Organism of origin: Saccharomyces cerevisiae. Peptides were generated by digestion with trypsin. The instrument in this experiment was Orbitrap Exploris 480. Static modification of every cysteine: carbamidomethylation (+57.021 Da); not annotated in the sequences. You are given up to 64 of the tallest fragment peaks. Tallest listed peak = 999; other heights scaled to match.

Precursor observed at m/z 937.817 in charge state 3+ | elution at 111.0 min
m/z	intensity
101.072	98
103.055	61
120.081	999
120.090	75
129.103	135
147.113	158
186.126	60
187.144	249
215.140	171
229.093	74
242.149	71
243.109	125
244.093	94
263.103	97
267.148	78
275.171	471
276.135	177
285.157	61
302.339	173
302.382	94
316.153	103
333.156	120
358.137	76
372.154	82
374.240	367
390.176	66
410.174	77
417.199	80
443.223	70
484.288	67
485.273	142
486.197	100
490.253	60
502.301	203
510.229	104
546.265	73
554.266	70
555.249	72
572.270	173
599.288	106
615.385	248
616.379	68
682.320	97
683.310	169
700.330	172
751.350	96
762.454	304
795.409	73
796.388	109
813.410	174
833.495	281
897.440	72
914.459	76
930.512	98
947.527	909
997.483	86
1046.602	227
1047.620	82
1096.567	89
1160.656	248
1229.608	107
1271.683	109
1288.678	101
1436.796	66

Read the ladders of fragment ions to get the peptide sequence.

The precursor has m/z 937.817 and charge 3+, which gives a neutral mass of 2810.429 Da.

Start at 19.018 (water plus a proton) and follow the y series from the C-terminus:
y1 147.113: +128.095 = K
y? 275.171: +128.058 = a gap that could be Q, or A + G
y? 374.240: +99.069 = V
y? 502.301: +128.061 = Q
y? 615.385: +113.084 = L/I
y? 762.454: +147.069 = F
y? 833.495: +71.041 = A
y? 947.527: +114.032 = N
y? 1046.602: +99.075 = V
y? 1160.656: +114.054 = N
Subtract the last y ion from the whole peptide (MH+): 1650.78 = residues not identified by this step

From a start of one proton (1.007), the b ions read from the N-terminal end:
b2 215.140: +214.133 = a gap that could be L/I + T
b4 443.223: +228.083 = a gap that could be M + P, or N + N
b5 572.270: +129.047 = E
b6 700.330: +128.060 = Q
b7 813.410: +113.080 = L/I
b8 914.459: +101.049 = T
b? 1229.608: +315.149 = residues not identified by this step

The complement of y 1160.656 lies 422.18 from b 1229.608: residues not identified by this step

These singly charged ions give only part of the sequence: {214.133}{228.083}EQLT{315.149}{422.18}NVNAFLQV{128.058}K. L stands for leucine or isoleucine, which have the same mass.

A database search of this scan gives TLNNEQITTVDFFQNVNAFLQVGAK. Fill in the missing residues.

Gap 214.133 -> TL (214.132)
Gap 228.083 -> NN (228.086)
Gap 315.149 -> TVD (315.143)
Gap 422.18 -> FFQ (422.195)
Gap 128.058 -> GA (128.059)
The peptide's calculated mass is 2810.424 Da.

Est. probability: 99%
Interpreted peaks: [(147.113, "y1"), (275.171, "y3"), (374.240, "y4"), (502.301, "y5"), (615.385, "y6"), (762.454, "y7"), (833.495, "y8"), (947.527, "y9"), (1046.602, "y10"), (1160.656, "y11"), (215.140, "b2"), (443.223, "b4"), (572.270, "b5"), (700.330, "b6"), (813.410, "b7"), (914.459, "b8"), (1229.608, "b11"), (129.103, "y1-H2O"), (485.273, "y5-NH3"), (930.512, "y9-NH3"), (1271.683, "y12-NH3"), (554.266, "b5-H2O"), (555.249, "b5-NH3"), (682.320, "b6-H2O"), (683.310, "b6-NH3"), (795.409, "b7-H2O"), (796.388, "b7-NH3"), (897.440, "b8-NH3"), (1096.567, "b10-H2O"), (187.144, "a2"), (229.093, "NN internal"), (242.149, "QI internal"), (243.109, "QN internal"), (244.093, "NE internal"), (263.103, "DF internal"), (276.135, "FQ internal"), (285.157, "VNA internal"), (316.153, "TVD internal"), (333.156, "NAF internal"), (358.137, "NNE internal"), (372.154, "NEQ internal"), (390.176, "FQN internal"), (410.174, "DFF internal"), (417.199, "TTVD internal"), (486.197, "NNEQ internal"), (101.072, "imm Q"), (120.081, "imm F")]